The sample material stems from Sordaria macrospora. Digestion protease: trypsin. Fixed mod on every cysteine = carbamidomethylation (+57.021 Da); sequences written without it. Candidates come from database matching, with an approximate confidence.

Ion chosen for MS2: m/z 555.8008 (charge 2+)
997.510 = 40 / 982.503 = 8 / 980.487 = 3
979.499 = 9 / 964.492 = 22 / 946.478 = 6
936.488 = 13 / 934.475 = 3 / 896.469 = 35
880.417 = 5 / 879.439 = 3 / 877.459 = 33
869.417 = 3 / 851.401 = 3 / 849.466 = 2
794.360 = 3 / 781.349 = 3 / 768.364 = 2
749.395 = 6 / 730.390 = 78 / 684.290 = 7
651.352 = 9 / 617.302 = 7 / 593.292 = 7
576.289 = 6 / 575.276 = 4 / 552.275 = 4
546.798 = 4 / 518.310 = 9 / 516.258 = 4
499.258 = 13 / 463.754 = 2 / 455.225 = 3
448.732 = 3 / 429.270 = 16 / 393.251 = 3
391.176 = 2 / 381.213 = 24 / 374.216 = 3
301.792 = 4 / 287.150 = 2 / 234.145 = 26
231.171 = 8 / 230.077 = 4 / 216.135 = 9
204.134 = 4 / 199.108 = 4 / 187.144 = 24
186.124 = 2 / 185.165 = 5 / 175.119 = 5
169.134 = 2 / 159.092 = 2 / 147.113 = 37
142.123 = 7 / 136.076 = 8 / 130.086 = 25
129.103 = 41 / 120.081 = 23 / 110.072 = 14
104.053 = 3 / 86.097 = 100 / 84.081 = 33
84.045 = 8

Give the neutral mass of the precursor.
From (m/z − 1.00728) × 2 we get 1109.587 Da.

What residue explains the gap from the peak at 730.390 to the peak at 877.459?
Subtraction gives 147.069, which matches the residue mass of phenylalanine (F) (147.068).

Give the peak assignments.
147.11 = y1, 234.15 = y2, 381.21 = y3, 593.29 = y5, 749.40 = y6, 896.47 = y7, 448.73 = y7^2, 997.51 = y8, 499.26 = y8^2, 518.31 = b4, 730.39 = b6, 877.46 = b7, 964.49 = b8, 129.10 = y1-H2O, 130.09 = y1-NH3, 216.14 = y2-H2O, 879.44 = y7-NH3, 979.50 = y8-H2O, 980.49 = y8-NH3, 946.48 = b8-H2O, 187.14 = a2, 849.47 = a7, 936.49 = a8, 546.80 = precursor-H2O^2, 516.26 = internal FRPD, 84.08 = Imm-K-NH3, 86.10 = Imm-L/I, 120.08 = Imm-F

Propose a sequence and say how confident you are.
ITFRPDFSK
Certainty: 0.99

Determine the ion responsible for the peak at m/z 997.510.
m/z 997.510 is due to y8, that is, the last 8 residues (TFRPDFSK), charge 1+.